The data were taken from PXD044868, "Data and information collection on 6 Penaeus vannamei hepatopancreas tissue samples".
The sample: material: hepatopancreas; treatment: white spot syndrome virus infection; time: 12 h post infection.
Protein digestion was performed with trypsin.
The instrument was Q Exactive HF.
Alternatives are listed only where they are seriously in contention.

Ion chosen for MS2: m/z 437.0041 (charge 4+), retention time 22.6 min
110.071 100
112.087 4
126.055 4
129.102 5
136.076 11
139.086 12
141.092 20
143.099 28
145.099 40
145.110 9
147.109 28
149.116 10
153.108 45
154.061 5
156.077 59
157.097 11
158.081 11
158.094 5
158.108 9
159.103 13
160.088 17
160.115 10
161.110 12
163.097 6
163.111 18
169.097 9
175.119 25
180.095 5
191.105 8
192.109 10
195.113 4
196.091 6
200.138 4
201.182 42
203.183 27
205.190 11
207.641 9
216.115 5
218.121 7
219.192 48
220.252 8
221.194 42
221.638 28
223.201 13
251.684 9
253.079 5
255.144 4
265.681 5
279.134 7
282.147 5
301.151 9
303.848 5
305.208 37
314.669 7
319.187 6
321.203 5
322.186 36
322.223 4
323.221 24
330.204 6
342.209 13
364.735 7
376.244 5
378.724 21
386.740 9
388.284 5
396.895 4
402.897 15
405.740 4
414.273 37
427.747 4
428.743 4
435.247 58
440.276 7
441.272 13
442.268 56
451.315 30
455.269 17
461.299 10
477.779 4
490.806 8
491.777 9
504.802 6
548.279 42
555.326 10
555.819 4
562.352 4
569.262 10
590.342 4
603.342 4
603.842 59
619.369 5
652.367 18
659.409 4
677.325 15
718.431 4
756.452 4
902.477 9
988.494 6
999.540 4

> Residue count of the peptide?
9 residues.

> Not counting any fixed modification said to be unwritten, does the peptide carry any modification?
Yes. Modification(s): an iTRAQ 8-plex tag on the N-terminus and an iTRAQ 8-plex tag on K4.

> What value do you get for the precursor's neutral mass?
1743.987 Da; that is (m/z − 1.00728) times 4.

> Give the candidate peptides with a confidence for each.
- [iTRAQ8plex]-HPPK[iTRAQ8plex]EPEFR - very strong

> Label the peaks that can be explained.
110.07 is immonium H, 603.84 is y7++, 435.25 is y8+++, 442.27 is b1, 548.28 is y4, 414.27 is a1, 322.19 is y2, 221.64 is b1++, 175.12 is y1, 652.37 is y8++, 402.90 is y7+++, 677.33 is y5, 158.09 is y1-NH3, 756.45 is internal PPK[iTRAQ8plex]E, 112.09 is immonium R-NH3